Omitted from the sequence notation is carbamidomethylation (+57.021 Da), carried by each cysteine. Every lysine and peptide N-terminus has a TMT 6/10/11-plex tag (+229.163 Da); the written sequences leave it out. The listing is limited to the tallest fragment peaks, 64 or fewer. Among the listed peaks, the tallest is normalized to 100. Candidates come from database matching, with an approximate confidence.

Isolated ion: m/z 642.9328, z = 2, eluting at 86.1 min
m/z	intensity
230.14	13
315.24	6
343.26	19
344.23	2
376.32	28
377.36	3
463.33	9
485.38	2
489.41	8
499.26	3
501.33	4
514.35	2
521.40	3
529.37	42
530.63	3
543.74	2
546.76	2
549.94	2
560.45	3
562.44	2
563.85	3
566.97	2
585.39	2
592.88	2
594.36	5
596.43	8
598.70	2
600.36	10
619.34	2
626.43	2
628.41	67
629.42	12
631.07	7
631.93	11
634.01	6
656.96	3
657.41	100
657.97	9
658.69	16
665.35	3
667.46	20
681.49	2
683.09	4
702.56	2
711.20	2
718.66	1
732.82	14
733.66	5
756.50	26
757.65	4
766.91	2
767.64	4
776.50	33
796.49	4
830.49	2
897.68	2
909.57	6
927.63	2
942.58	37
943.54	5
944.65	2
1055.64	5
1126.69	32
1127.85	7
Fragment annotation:
a_1	315.24
b_1	343.26
y_1	376.32
y_1 13C	377.36
y_2	489.41
a_2	501.33
b_2	529.37
y_3	560.45
a_3	600.36
b_3	628.41
b_3 13C	629.42
prec-H2O++	634.01
y_4	657.41
y_5	756.50
y_5 13C	757.65
b_5	796.49
b_6	909.57
y_6	942.58
y_6 13C	943.54
ID: LWVPALK [99%]
PTMs: only the fixed ones | Theoretical neutral mass: 1283.8371 Da | Precursor error: +10.8 ppm | Intensity explained: 60% | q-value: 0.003 | Taxon: Escherichia coli | Neutral mass: 1283.851 Da | Peptide ends: one end was not made by the enzyme | Residues whose order the peaks leave open: none

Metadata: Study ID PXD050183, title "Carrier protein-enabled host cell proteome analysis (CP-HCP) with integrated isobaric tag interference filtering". The sample derives from Escherichia coli. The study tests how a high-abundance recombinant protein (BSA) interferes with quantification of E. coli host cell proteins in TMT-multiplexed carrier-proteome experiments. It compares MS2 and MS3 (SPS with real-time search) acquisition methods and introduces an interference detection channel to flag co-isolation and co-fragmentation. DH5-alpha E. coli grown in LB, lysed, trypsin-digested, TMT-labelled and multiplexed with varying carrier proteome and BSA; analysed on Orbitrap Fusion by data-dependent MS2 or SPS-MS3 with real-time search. Digestion of the proteins employed trypsin. For these measurements the instrument was Orbitrap Fusion and fragmentation was done by CID. Fragments were measured at unit resolution, so match them within 0.5 m/z.